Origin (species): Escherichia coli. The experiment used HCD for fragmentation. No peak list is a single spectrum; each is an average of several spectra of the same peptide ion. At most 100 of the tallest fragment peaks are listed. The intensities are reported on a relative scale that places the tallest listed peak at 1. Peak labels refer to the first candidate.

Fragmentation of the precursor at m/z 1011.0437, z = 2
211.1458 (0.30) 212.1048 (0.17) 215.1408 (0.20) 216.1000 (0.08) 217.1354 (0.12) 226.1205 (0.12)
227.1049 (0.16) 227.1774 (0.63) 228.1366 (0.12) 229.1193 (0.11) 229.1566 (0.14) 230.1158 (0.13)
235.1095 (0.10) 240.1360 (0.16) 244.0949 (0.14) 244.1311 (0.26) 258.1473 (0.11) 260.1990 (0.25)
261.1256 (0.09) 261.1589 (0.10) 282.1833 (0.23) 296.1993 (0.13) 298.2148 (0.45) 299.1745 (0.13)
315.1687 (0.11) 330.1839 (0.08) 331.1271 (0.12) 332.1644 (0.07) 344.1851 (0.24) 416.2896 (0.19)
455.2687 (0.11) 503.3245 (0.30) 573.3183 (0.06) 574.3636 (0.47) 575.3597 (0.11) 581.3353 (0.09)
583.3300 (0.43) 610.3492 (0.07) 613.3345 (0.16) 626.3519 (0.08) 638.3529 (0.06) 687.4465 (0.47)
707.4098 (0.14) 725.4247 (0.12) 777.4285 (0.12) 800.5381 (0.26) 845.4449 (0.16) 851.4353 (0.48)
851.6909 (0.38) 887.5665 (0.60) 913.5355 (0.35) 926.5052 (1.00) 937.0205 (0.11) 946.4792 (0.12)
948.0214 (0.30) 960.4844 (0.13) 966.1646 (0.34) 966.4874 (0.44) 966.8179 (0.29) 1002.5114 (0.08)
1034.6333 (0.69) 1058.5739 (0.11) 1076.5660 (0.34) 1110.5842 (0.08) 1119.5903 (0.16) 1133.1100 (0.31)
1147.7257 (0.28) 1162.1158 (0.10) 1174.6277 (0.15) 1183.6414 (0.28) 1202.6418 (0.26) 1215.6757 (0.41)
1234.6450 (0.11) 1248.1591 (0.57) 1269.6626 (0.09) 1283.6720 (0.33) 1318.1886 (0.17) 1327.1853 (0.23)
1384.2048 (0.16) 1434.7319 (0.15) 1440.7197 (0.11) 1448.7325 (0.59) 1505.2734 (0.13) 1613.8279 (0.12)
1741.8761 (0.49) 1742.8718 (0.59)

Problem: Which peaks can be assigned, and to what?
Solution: y2+ +IK = 260.1990, y4+ +GV = 416.2896, y5+ +S = 503.3245, y6+ +A = 574.3636, y7+ +I = 687.4465, y8+ +L = 800.5381, y9+ +S = 887.5665, y10+ +F = 1034.6333, y11+ +L = 1147.7257, b3+ +ELT = 344.1851, a2+ = 215.1408, int ASG = 216.1000, int SGV-H2O = 226.1205, int SGV = 244.1311, int LIA = 298.2148, int ASGV = 315.1687, int SNE = 331.1271, y6+ isotope = 575.3597

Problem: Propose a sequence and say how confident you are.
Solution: ELTEASNELFSLIASGVIK
ID confidence: very strong

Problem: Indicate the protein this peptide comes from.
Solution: Quinone oxidoreductase 1 (qorA, P28304), residues 275 to 293.

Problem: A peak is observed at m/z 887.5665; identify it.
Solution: The peak at m/z 887.5665 is y9+: the last 9 residues (SLIASGVIK), charge 1+.

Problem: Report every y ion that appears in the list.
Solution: y2, y4, y5, y6, y7, y8, y9, y10 and y11.

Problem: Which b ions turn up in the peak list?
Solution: b3.